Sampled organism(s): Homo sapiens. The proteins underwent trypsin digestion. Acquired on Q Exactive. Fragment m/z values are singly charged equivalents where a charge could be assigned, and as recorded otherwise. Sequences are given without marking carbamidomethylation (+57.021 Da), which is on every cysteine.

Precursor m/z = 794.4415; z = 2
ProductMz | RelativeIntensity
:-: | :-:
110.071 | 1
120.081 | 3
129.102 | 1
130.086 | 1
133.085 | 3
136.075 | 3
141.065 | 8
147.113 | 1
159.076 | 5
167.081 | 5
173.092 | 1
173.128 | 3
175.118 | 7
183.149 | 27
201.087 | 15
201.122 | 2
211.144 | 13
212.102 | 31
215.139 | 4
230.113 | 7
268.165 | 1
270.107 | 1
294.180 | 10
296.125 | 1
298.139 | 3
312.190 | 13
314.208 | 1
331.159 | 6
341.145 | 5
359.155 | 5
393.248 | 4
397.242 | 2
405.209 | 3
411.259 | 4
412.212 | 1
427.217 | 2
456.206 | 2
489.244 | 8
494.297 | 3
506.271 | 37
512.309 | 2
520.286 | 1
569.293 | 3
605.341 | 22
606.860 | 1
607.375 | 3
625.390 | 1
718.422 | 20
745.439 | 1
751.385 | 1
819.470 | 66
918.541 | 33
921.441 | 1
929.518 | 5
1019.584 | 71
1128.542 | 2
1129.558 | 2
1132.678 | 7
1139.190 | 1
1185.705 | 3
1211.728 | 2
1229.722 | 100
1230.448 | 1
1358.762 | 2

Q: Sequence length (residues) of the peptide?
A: It has 15 residues.

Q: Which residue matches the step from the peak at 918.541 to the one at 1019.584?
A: The residue mass of threonine (T) is 101.048, which matches the gap of 101.043.

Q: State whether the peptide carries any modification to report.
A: No modification to report.

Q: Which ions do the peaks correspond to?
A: 136.08 [imm Y], 141.07 [b2-H2O], 159.08 [b2], 173.09 [int TA], 173.13 [int TV-CO], 175.12 [y1], 183.15 [int PI-CO], 201.09 [int AE], 201.12 [int TV], 211.14 [int PI], 212.10 [b3-H2O], 215.14 [int IT], 230.11 [b3], 268.17 [int VPA], 294.18 [int PIT-H2O], 298.14 [int AEP], 312.19 [int PIT], 314.21 [int ITV], 331.16 [a4], 341.15 [b4-H2O], 359.16 [b4], 411.26 [int PITV], 456.21 [b5], 489.24 [y4-NH3], 506.27 [y4], 512.31 [int PITVT], 569.29 [b6], 605.34 [y5], 625.39 [int PITVTI], 718.42 [y6], 819.47 [y7], 918.54 [y8], 1019.58 [y9], 1132.68 [y10], 1229.72 [y11], 1358.76 [y12]

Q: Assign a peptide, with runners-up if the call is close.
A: {"GTAEPITVTIVPAYR": "near certain"}

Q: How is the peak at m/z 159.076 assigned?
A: The ion at m/z 159.076 is b2, corresponding to the first 2 residues (GT), charge 1+.

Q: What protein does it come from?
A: 2'-5'-oligoadenylate synthase-like protein (OASL, Q15646), residues 144 to 158.

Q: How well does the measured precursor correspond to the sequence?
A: The error is +1.0 ppm, given a calculated m/z of 794.4407.

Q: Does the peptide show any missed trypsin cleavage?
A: The peptide contains none.